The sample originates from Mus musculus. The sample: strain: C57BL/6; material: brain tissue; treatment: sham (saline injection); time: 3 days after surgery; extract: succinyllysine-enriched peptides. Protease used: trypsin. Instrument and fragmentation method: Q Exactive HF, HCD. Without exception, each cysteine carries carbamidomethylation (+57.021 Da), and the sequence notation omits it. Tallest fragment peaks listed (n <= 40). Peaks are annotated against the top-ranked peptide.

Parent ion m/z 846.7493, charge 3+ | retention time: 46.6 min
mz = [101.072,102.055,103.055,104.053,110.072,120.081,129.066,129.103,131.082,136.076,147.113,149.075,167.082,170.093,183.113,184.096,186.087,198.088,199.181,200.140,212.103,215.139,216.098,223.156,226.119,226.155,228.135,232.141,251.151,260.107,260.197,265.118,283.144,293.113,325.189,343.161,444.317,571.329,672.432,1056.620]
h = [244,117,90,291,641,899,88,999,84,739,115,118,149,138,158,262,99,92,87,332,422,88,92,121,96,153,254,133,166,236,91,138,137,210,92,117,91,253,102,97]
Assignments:
y1: 147.113
y2: 260.197
y4: 444.317
y6: 672.432
y10: 1056.620
b2: 260.107
y1-H2O: 129.103
Q immonium: 101.072
E immonium: 102.055
M immonium: 104.053
Y immonium: 136.076
Hits:
1) MQTYEVDLNK[Succinyl]CGPMVLDALIK [high, 90%]
Mods: succinylation on K10; Chemical formula: C110H180N26O36S3; Calculated monoisotopic mass: 2537.2216 Da; Precursor error: +1.8 ppm; Explained intensity: 35%; Bonds covered: 6 of 20; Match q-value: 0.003; From protein: Succinate dehydrogenase [ubiquinone] iron-sulfur subunit, mitochondrial (Sdhb, Q9CQA3); Order taken from the database: M1-Q2, T3-C11, G12-V15, L16-D17, A18-L19